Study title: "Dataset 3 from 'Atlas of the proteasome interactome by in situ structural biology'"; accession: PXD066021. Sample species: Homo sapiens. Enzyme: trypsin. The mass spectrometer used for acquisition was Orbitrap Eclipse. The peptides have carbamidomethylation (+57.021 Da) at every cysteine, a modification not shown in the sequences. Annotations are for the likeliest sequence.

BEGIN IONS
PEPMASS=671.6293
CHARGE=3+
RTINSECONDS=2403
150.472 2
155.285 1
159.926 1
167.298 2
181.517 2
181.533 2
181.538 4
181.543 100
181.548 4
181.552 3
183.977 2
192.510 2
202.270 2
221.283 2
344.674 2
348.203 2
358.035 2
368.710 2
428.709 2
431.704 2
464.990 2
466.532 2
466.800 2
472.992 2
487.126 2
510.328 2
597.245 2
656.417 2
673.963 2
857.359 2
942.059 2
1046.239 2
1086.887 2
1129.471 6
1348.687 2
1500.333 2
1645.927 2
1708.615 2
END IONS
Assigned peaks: 597.245 is y4 | 1129.471 is y9 | 348.203 is b3 +PHI
Sequences that fit:
1. PHIFQTCPSANYFDCR, probability 60%
Neutral mass: 2011.866 Da